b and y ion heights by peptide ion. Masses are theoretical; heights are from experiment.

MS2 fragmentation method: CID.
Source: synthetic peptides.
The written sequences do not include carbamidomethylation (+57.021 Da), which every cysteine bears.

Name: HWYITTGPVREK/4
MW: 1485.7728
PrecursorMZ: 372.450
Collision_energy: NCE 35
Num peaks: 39
147.113 1 y1
177.780 1 y4+++
210.131 1 y5+++
229.138 1 y6+++
244.108 1 b3++
262.820 3 y7+++
266.166 1 y4++
276.155 1 y2
296.503 22 y8+++
300.650 12 b4++
314.692 4 y5++
324.146 2 b2
334.198 2 y9+++
343.203 12 y6++
351.174 14 b5++
388.552 1 y10+++
393.727 46 y7++
401.698 1 b6++
404.549 1 b10+++
430.208 1 b7++
432.257 3 y3
444.251 100 y8++
447.563 14 b11+++
450.579 1 y11+++
478.735 1 b8++
487.209 24 b3
500.793 1 y9++
528.269 1 b9++
531.325 1 y4
582.325 1 y10++
600.293 14 b4
606.320 1 b10++
628.378 1 y5
670.841 1 b11++
675.364 1 y11++
685.399 1 y6
701.341 1 b5
786.447 1 y7
802.388 1 b6

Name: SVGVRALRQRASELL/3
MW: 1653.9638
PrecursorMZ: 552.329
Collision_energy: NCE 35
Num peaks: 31
187.108 4 b2
244.129 3 b3
245.186 6 y2
250.153 1 b5++
342.214 5 b7++
343.198 3 b4
374.229 4 y3
408.732 4 y7++
420.264 11 b8++
484.293 7 b9++
486.783 57 y8++
499.299 28 b5
532.298 20 y5
543.325 100 y9++
562.344 5 b10++
570.336 4 b6
578.844 10 y10++
597.863 10 b11++
683.420 15 b7
688.399 10 y6
705.900 22 b13++
706.428 20 y12++
734.939 26 y13++
762.442 65 b14++
784.473 2 y14++
816.457 8 y7
839.521 2 b8
967.580 1 b9
972.559 8 y8
1085.643 1 y9
1194.718 1 b11

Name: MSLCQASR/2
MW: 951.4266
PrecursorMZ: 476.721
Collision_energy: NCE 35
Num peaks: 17
175.119 9 y1
219.080 25 b2
231.127 2 y4++
262.151 31 y2
311.142 8 y5++
332.164 11 b3
333.188 26 y3
367.684 87 y6++
411.200 24 y7++
461.247 43 y4
492.194 11 b4
620.253 7 b5
621.277 100 y5
691.290 10 b6
734.361 91 y6
778.322 6 b7
821.393 64 y7

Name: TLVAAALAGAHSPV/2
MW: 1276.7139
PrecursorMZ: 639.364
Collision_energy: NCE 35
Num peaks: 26
215.139 20 y2
302.171 27 y3
314.207 5 b3
376.208 1 y8++
385.245 4 b4
439.230 20 y4
447.246 1 y10++
456.282 7 b5
488.782 1 b11++
510.267 14 y5
527.319 12 b6
532.298 9 y12++
567.289 100 y6
580.825 11 b13++
640.403 1 b7
711.440 56 b8
751.410 21 y8
768.461 12 b9
822.447 18 y9
839.499 19 b10
893.484 11 y10
964.521 13 y11
976.557 63 b11
1063.589 55 y12
1160.642 1 b13
1176.674 1 y13

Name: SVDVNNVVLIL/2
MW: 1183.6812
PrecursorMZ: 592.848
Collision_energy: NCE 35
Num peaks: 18
187.108 3 b2
245.186 21 y2
302.135 4 b3
358.270 26 y3
401.203 10 b4
457.338 39 y4
515.246 13 b5
556.407 29 y5
629.289 8 b6
670.450 6 y6
728.357 32 b7
784.493 15 y7
827.426 36 b8
883.561 3 y8
940.510 100 b9
998.588 2 y9
1053.594 34 b10
1097.656 1 y10

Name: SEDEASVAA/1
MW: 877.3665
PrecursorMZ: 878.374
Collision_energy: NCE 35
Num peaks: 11
332.109 2 b3
347.193 1 y4
418.230 2 y5
461.151 2 b4
532.189 18 b5
547.272 2 y6
619.221 12 b6
662.299 3 y7
718.289 100 b7
789.326 83 b8
791.342 1 y8

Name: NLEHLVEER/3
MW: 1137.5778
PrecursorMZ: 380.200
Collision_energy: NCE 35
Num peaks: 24
152.584 1 y2++
175.119 1 y1
217.106 2 y3++
228.134 15 b2
247.622 1 b4++
304.162 6 y2
304.164 6 b5++
323.182 5 y5++
353.698 3 b6++
357.177 1 b3
391.711 3 y6++
418.219 1 b7++
433.204 24 y3
456.233 100 y7++
482.740 1 b8++
494.236 2 b4
512.775 14 y8++
532.273 7 y4
607.320 1 b5
645.357 2 y5
706.388 1 b6
782.416 1 y6
835.431 1 b7
911.458 1 y7

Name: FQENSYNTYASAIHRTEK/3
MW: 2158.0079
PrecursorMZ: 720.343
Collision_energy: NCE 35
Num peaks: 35
267.156 1 y4++
276.134 10 b2
276.155 10 y2
335.685 1 y5++
377.203 1 y3
392.227 1 y6++
405.177 3 b3
471.262 1 y8++
506.780 2 y9++
519.220 5 b4
533.304 1 y4
588.312 1 y10++
606.252 1 b5
638.836 3 y11++
670.363 1 y5
695.857 4 y12++
769.315 68 b6
777.389 9 y13++
783.447 1 y6
813.863 1 b14++
820.905 7 y14++
854.484 1 y7
877.926 22 y15++
883.358 1 b7
891.913 1 b15++
941.516 15 y8
942.437 100 b16++
942.448 100 y16++
1006.477 2 y17++
1006.958 2 b17++
1012.553 2 y9
1147.469 1 b9
1175.617 2 y10
1218.506 1 b10
1626.718 1 b14

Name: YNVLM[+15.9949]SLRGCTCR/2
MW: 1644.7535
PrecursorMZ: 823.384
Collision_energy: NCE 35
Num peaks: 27
278.114 32 b2
335.150 7 y2
377.182 41 b3
436.197 13 y3
461.721 9 y7++
490.266 5 b4
505.237 14 y8++
596.228 13 y4
635.297 16 y10++
637.301 15 b5
653.249 100 y5
656.313 2 b11++
684.831 15 y11++
736.328 8 b12++
741.852 17 y12++
809.351 16 y6
837.417 5 b7
922.435 11 y7
993.519 55 b8
1009.467 11 y8
1050.540 12 b9
1156.502 5 y9
1210.571 13 b10
1311.618 13 b11
1368.654 1 y11
1471.649 21 b12
1482.697 2 y12

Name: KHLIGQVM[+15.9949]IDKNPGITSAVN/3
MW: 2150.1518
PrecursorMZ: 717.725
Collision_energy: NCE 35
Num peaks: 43
232.129 3 y2
266.161 1 b2
275.179 1 b5++
303.166 1 y3
339.208 1 b6++
379.245 1 b3
388.742 1 b7++
390.198 1 y4
462.260 2 b8++
491.246 6 y5
492.329 3 b4
518.802 3 b9++
558.288 1 y11++
576.316 5 b10++
604.330 2 y6
614.830 1 y12++
661.352 3 y7
677.409 2 b6
697.385 25 b12++
758.404 10 y8
774.422 4 b14++
776.478 2 b7
801.911 1 y15++
830.964 39 b15++
872.447 6 y9
881.488 15 b16++
886.964 2 y17++
923.513 3 b8
925.004 6 b17++
943.506 5 y18++
960.522 81 b18++
1000.542 10 y10
1010.056 100 b19++
1012.036 5 y19++
1036.597 1 b9
1115.569 1 y11
1151.624 1 b10
1228.653 1 y12
1279.719 1 b11
1375.689 1 y13
1393.762 1 b12
1547.836 1 b14
1602.816 1 y15

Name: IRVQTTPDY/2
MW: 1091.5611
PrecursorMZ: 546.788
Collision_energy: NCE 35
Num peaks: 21
182.081 3 y1
249.163 1 b4++
270.192 4 b2
297.108 2 y2
299.687 1 b5++
350.211 1 b6++
369.261 1 b3
394.161 90 y3
398.737 1 b7++
456.251 6 b8++
490.246 1 y8++
495.209 11 y4
497.319 11 b4
596.256 5 y5
598.367 12 b5
699.415 100 b6
724.315 1 y6
796.468 1 b7
823.383 5 y7
911.495 11 b8
979.484 1 y8

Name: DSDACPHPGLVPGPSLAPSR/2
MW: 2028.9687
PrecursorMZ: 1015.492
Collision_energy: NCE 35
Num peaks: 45
318.093 1 b3
359.204 3 y3
389.130 2 b4
430.241 2 y4
490.780 1 y10++
543.325 1 y5
547.322 1 y11++
549.161 3 b5
575.253 1 b11++
624.359 5 y13++
630.357 1 y6
646.214 1 b6
652.290 1 b13++
692.888 3 y14++
727.410 4 y7
741.415 8 y15++
744.333 1 b15++
783.273 32 b7
784.431 17 y8
800.875 1 b16++
836.393 1 b17++
856.949 51 y17++
880.325 2 b8
881.484 100 y9
928.436 1 b19++
937.347 3 b9
980.552 19 y10
1050.431 12 b10
1093.636 4 y11
1149.499 49 b11
1150.658 44 y12
1246.552 1 b12
1247.711 87 y13
1303.574 2 b13
1384.770 4 y14
1400.626 1 b14
1481.822 12 y15
1487.658 1 b15
1600.742 1 b16
1641.853 1 y16
1671.780 3 b17
1712.890 1 y17
1768.832 1 b18
1827.917 1 y18
1855.864 1 b19

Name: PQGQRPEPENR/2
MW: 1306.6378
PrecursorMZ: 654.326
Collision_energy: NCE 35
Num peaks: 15
226.119 3 b2
284.154 4 b5++
289.162 25 y2
411.199 23 b4
449.230 7 y7++
510.249 6 b9++
515.257 82 y4
567.270 48 b10++
567.300 48 b5
605.800 11 y10++
644.300 34 y5
664.353 3 b6
741.353 29 y6
793.395 100 b7
1019.490 41 b9